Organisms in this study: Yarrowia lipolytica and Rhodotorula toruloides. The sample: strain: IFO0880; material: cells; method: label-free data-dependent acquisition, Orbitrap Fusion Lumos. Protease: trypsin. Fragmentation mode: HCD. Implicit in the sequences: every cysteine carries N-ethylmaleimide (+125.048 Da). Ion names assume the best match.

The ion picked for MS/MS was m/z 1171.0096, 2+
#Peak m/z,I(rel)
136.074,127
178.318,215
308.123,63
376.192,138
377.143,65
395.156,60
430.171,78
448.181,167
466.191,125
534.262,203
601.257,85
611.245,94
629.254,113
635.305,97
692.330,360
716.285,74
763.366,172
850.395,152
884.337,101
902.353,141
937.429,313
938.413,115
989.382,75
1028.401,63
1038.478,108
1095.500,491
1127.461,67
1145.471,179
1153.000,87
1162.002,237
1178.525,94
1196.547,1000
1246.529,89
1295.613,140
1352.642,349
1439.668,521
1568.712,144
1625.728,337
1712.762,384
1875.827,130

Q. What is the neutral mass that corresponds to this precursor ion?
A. 2340.005 Da; that is (m/z − 1.00728) times 2.

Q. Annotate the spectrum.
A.
376.192	y4+
534.262	y6+
635.305	y7+
692.330	y8+
763.366	y9+
850.395	y10+
937.429	y11+
1038.478	y12+
1095.500	y13+
1196.547	y14+
1295.613	y15+
1352.642	y16+
1439.668	y17+
1568.712	y18+
1625.728	y19+
1712.762	y20+
1875.827	y21+
938.413	y21++
308.123	b3+
395.156	b4+
466.191	b5+
629.254	b6+
716.285	b7+
902.353	b9+
989.382	b10+
1145.471	b12+
1246.529	b13+
1178.525	y14-H2O+
377.143	b4-H2O+
448.181	b5-H2O+
611.245	b6-H2O+
884.337	b9-H2O+
1028.401	b11-H2O+
1127.461	b12-H2O+
601.257	a6+
1162.002	precursor-H2O++
136.074	imm. Y

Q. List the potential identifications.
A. {"SGYSAYSGESGVTGTSSAGTGTGSGR": "almost certain, 99%"}